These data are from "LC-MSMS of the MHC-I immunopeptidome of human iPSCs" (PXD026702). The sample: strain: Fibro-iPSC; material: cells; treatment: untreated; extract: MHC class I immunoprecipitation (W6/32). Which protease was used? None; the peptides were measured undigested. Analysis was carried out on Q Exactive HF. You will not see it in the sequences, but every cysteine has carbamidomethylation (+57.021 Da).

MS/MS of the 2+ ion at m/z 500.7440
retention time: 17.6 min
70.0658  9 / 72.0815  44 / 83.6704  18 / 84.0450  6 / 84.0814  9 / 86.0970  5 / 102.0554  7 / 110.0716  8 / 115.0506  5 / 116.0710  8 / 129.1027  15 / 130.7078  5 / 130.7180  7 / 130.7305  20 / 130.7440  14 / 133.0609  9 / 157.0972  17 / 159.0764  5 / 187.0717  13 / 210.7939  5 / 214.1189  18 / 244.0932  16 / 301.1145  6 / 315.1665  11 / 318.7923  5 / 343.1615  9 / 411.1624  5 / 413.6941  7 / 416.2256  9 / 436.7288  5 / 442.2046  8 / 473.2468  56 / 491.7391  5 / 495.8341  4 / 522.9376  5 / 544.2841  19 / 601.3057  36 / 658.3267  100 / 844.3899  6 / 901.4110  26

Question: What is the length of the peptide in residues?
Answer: Length: 12 residues.

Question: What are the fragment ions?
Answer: 70.0658: imm P, 72.0815: imm V, 84.0450: imm E-H2O, 102.0554: imm E, 115.0506: internal GG, 116.0710: y1, 129.1027: a2, 157.0972: b2, 159.0764: internal GE-CO, 187.0717: internal GE, 214.1189: b3, 244.0932: internal GGE, 301.1145: internal GGEG, 315.1665: a4, 343.1615: b4, 413.6941: y10-H2O++, 416.2256: y4, 442.2046: y11-H2O++, 473.2468: y5, 491.7391: p-H2O++, 544.2841: y6, 601.3057: y7, 658.3267: y8, 844.3899: y10, 901.4110: y11

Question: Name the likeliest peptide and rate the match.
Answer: VGGEGGAGGRSP
ID confidence: confident, 99%

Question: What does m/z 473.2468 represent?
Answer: You are looking at y5 at m/z 473.2468, which corresponds to the last 5 residues (GGRSP), charge 1+.